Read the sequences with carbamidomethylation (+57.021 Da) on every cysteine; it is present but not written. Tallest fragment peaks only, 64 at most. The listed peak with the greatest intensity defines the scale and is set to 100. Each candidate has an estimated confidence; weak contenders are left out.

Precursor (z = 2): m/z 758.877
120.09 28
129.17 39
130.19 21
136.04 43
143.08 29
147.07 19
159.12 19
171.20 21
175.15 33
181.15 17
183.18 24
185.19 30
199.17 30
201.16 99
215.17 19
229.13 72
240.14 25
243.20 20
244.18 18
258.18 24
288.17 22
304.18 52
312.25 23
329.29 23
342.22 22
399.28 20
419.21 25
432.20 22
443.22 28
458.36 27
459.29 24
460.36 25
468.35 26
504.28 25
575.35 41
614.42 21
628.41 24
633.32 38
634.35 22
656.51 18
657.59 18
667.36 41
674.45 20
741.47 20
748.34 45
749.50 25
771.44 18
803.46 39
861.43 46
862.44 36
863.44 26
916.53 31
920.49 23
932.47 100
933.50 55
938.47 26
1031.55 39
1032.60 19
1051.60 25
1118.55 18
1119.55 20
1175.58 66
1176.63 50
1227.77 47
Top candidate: DILGSVAIDVDDER - 0.99
Modified residues: none
Chemical formula: C63H105N17O26
Calculated monoisotopic mass: 1515.7417 Da
Observed mass: 1515.739 Da
Stretches of unproven order: D1-I2, V10-D11
Assignments:
y1: 175.15
y2: 304.18
y3: 419.21
y5: 633.32
y6: 748.34
y7: 861.43
y8: 932.47
y9: 1031.55
y10: 1118.55
y11: 1175.58
b2: 229.13
b3: 342.22
b4: 399.28
b7: 656.51
b5-H2O: 468.35
a2: 201.16
a7: 628.41
a8: 741.47
y6 isotope: 749.50
y8 isotope: 933.50
y9 isotope: 1032.60
y11 isotope: 1176.63

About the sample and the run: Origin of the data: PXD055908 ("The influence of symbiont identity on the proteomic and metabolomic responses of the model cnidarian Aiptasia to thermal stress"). Organism(s): Exaiptasia diaphana. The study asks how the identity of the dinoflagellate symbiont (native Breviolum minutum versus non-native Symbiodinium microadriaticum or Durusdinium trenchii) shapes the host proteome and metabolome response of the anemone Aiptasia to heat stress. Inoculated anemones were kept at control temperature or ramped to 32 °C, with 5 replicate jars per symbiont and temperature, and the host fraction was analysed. Sample conditions: material: host tissue fraction (symbionts removed). Digestion enzyme: trypsin. Setup: Orbitrap Fusion Lumos, HCD. Fragment m/z values are accurate only to about 0.5.